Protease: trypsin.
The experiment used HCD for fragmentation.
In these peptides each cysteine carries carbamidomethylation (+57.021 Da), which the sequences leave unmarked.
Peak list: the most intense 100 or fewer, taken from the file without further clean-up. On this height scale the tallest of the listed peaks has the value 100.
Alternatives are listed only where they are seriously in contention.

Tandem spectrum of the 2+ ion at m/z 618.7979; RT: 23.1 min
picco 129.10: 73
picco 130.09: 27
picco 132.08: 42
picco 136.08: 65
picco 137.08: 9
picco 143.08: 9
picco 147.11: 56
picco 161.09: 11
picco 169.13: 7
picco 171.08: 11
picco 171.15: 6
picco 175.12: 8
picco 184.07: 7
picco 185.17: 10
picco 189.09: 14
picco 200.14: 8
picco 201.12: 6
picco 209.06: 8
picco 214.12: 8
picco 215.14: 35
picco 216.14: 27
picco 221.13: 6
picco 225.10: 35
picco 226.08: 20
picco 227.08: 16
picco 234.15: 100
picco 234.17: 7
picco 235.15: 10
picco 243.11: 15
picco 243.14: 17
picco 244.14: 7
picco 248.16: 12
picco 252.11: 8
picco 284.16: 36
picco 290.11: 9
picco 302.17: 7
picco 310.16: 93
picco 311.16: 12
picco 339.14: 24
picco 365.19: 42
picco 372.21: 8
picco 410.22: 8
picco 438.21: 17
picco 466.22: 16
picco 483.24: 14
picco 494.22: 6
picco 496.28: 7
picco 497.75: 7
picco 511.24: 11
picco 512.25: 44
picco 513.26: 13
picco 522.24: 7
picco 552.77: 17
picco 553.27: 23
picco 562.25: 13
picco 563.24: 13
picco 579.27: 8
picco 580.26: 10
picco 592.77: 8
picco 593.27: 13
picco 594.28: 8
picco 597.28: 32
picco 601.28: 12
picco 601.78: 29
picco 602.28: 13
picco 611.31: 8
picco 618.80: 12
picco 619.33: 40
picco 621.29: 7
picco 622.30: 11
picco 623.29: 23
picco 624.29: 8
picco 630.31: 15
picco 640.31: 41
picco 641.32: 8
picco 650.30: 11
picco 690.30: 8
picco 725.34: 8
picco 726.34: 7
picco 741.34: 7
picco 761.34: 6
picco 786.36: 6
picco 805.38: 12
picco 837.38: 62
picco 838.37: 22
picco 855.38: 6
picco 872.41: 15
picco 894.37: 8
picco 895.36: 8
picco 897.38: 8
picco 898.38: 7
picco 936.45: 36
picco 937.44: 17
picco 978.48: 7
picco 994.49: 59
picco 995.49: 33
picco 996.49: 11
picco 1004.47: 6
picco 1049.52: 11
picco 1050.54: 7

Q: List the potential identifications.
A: NQK[+226.0776]QFMSK - 90%

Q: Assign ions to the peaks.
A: y2 at 234.15, y1-H2O at 129.10, y6 at 994.49, y1 at 147.11, y4 at 512.25, y3 at 365.19, y5 at 640.31, b2-H2O at 225.10, y6 isotope at 995.49, b3 at 597.28, y1-NH3 at 130.09, y2-H2O at 216.14, y5-NH3 at 623.29, b2-NH3 at 226.08, y7-H2O++ at 552.77, b5 at 872.41, b2 at 243.11, int(K[+226.0776]QF) at 630.31, y4 isotope at 513.26, y6 2nd isotope at 996.49, y5-H2O at 622.30, b3-NH3 at 580.26, y2 isotope at 235.15, y5 isotope at 641.32, b4 at 725.34, y5-NH3 isotope at 624.29, b3-H2O at 579.27, y6++ at 497.75, b4 isotope at 726.34, b5-NH3 at 855.38

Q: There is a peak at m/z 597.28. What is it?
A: What appears at m/z 597.28 is b3, namely the first 3 residues (NQK), charge 1+.

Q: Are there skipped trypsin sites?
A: Zero.

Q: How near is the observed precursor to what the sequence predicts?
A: By calculation the m/z is 618.7968, which means an error of +1.7 ppm.

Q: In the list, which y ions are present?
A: y1, y2, y3, y4, y5 and y6.